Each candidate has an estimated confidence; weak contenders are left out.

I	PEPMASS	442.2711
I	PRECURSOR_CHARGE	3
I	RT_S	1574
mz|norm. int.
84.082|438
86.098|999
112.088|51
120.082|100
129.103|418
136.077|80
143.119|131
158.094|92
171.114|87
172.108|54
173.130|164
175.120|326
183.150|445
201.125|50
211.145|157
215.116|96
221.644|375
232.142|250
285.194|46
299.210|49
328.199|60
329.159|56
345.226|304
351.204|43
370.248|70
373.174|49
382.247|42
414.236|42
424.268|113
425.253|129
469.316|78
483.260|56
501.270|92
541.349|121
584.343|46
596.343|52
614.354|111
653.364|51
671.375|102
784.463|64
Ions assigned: 84.082 [Imm-K-NH3], 86.098 [Imm-L/I], 112.088 [Imm-R-NH3], 143.119 [a2], 158.094 [y1-NH3], 171.114 [b2], 173.130 [internal SL-CO], 175.120 [y1], 183.150 [internal PI-CO], 201.125 [internal SL], 211.145 [internal PI], 215.116 [y2-NH3], 221.644 [y4^2+], 232.142 [y2], 299.210 [b3], 328.199 [y3-NH3], 345.226 [y3], 370.248 [b4], 373.174 [internal AVDS], 414.236 [internal KAVD], 424.268 [y4-H2O], 425.253 [y4-NH3], 469.316 [b5], 541.349 [y5], 584.343 [b6], 653.364 [b7-H2O], 671.375 [b7], 784.463 [b8]
Proposed sequence: GIKAVDSLVPIGR
Est. probability: 75%
Other contenders: GLKAVDSLVPIGR 25%
These differ only by I and L, which have the same mass.
Measured neutral mass: 1323.791 Da

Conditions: Conditions of this sample: material: gill mucus. enzyme=trypsin. Acquisition details: instrument Q Exactive, fragmentation HCD.